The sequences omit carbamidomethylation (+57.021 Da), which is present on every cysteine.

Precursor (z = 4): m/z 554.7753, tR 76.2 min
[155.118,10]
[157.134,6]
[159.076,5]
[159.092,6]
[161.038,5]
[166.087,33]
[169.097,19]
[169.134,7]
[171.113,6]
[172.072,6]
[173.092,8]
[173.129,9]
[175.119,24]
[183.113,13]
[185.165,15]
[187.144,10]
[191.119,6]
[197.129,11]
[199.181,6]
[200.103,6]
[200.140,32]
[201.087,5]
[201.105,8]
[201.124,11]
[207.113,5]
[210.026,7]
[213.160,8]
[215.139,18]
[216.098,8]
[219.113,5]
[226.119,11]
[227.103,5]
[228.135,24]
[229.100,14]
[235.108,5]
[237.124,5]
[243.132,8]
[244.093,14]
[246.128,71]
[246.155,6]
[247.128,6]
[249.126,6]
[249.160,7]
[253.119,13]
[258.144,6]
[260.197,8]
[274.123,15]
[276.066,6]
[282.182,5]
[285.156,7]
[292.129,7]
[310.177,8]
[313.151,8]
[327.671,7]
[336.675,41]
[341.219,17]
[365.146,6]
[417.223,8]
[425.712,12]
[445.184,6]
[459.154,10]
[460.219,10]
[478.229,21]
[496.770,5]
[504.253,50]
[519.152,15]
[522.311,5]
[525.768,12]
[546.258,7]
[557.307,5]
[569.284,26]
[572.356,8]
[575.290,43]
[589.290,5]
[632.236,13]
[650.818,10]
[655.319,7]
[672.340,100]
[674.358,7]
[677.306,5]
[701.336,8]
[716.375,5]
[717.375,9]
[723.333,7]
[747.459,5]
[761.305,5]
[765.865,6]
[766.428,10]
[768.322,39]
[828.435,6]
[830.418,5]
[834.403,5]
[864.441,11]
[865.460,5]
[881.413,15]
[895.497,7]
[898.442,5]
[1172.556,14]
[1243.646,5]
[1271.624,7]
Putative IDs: no peptide assigned
Measured neutral mass: 2215.072 Da

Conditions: The enzyme used for digestion was trypsin. Acquired on Q Exactive.